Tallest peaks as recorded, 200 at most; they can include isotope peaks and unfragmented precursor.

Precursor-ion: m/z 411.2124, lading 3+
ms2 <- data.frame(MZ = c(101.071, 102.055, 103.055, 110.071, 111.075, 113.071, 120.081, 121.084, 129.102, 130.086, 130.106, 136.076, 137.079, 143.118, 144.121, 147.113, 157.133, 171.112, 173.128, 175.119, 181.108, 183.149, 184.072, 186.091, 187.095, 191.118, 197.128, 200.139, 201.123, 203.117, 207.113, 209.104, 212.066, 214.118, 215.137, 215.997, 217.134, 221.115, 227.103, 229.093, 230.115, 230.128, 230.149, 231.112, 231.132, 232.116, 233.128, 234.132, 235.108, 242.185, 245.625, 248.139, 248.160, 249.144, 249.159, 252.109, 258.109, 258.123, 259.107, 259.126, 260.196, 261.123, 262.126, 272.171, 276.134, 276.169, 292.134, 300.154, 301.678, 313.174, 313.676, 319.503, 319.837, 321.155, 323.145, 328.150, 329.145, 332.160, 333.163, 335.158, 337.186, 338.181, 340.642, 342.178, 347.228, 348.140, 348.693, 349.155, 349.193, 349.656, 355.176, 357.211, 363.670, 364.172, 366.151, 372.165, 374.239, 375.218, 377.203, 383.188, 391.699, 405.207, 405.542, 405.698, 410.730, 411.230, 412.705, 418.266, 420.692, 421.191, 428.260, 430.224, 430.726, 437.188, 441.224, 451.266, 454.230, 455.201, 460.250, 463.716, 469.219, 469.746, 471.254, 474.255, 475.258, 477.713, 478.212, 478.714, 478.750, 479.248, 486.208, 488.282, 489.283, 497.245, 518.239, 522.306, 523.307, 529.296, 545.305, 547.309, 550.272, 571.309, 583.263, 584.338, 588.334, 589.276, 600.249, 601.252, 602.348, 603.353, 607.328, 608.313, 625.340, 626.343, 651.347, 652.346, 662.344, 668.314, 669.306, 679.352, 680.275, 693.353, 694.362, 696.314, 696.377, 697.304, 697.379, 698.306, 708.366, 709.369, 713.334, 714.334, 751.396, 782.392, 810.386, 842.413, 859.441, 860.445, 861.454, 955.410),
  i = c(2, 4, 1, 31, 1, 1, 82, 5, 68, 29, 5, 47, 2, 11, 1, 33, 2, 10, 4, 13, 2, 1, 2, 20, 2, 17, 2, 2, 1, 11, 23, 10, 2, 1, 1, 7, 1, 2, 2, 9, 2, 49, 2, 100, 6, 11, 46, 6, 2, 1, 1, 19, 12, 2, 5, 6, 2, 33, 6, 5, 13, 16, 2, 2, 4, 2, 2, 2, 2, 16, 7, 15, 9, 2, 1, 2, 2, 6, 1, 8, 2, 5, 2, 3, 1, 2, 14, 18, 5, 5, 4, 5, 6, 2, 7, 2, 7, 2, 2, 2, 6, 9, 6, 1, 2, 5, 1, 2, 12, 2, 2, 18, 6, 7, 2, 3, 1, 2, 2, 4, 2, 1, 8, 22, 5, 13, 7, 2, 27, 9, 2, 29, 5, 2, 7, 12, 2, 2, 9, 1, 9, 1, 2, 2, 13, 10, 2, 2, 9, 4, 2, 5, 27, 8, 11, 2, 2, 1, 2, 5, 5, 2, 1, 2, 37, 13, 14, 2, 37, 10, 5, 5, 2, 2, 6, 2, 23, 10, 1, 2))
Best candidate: QFPYAHNNLK
Match probability: 99%
Chemical formula: C57H82N16O15 | Bond coverage: 8 of 9 | Observed mass: 1230.615 Da | Order taken from the database: Q1-F2
Explained peaks:
120.081: imm F
129.102: y1-H2O
136.076: imm Y
233.128: PY-CO internal
696.377: y6
147.113: y1
258.123: b2-H2O
110.071: imm H
130.086: y1-NH3
488.282: y4
478.750: y8++
625.340: y5
859.441: y7
207.113: YA-CO internal
248.139: a2
430.224: y7++
261.123: PY internal
313.174: y5++
319.503: y8+++
348.693: y6++
697.379: y6 iso1
697.304: PYAHNN internal
260.196: y2
477.713: b8-H2O++
420.692: b7-H2O++
209.104: AH internal
589.276: b5-H2O
860.445: y7 iso1
319.837: y8+++ iso1
229.093: NN internal
405.207: prec-H2O+++
479.248: y8++ iso1
626.343: y5 iso1
471.254: y4-NH3
437.188: AHNN internal
313.676: y5++ iso1
478.212: b8-H2O++ iso1
374.239: y3
518.239: b4-H2O
366.151: HNN internal
332.160: PYA internal
259.107: b2-NH3
430.726: y7++ iso1
363.670: b6-H2O++
405.542: prec-H2O+++ iso1
252.109: HN internal
234.132: PY-CO internal iso1
489.283: y4 iso1
608.313: y5-NH3
349.193: y6++ iso1
679.352: y6-NH3
357.211: y3-NH3
259.126: b2-H2O iso1
130.106: y1-H2O iso1
121.084: imm F iso1
276.134: b2
355.176: b3-H2O
342.178: NNL internal
421.191: b7-H2O++ iso1
101.071: a1
137.079: imm Y iso1
698.306: PYAHNN internal iso1
486.208: YAHN internal
583.263: PYAHN internal
478.714: b8-H2O++ iso2
181.108: AH-CO internal
372.165: YAH internal
235.108: YA internal
469.219: PYAH internal
249.144: a2 iso1
262.126: PY internal iso1
364.172: b6-H2O++ iso1
955.410: b8-NH3
842.413: y7-NH3
333.163: PYA internal iso1
323.145: AHN internal
861.454: y7 iso2
242.185: y2-H2O
111.075: imm H iso1

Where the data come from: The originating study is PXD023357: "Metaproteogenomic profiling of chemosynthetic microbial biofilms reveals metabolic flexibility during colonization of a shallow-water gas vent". Experimental condition: organism: microbial mat metagenome (Epsilon- and Gammaproteobacteria); material: filamentous microbial biofilm; setting: shallow-water marine gas vent, about 3 m depth; extract: total protein, Laemmli buffer and urea, in-gel trypsin digest; method: label-free nanoLC-MS/MS, C18, Q Exactive HF, data-dependent acquisition. Protease used: trypsin.